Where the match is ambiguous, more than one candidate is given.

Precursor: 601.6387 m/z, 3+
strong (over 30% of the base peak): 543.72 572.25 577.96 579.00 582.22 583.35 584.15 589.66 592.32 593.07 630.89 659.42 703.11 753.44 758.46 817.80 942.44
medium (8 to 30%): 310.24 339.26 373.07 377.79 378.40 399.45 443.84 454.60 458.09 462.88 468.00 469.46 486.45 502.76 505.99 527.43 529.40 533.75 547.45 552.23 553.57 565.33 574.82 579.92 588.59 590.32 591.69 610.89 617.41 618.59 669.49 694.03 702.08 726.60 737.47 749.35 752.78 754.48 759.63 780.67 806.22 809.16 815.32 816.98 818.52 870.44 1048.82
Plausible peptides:
- APETSGPPPVDHPPPSSK(+6): high
Mods: a heavy SILAC label on K18
Calculated monoisotopic mass: 1801.8942 Da
Error: +0.0 ppm
Intensity explained: 30%
Protein's organism: Mus musculus
Observed mass: 1801.894 Da
Stretches of unproven order: A1-P2, P9-V10, P13-K18
Explained peaks: y(7) 2+ (378.40), y(10) 2+ (533.75), y(11) 2+ (582.22), b(12) 2+ (593.07), y(12) 2+ (630.89), y(13) 2+ (659.42), y(14) 2+ (703.11), b(8) or y(7)-H2O (737.47), y(15) 2+ (753.44), y(16) 2+ (817.80), y(8) (870.44)

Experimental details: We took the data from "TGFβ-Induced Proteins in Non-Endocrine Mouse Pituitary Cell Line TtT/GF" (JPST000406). Species sampled: Mus musculus. Sample details: strain: TtT/GF; material: cultured cells; silac mix: vehicle (light) and SB431542 TGFβ receptor I inhibitor (heavy); fraction: fraction 8. Digestion was done with trypsin. What were the spectra measured on? LTQ Orbitrap. Low-resolution MS/MS; allow 0.5 m/z on fragment masses.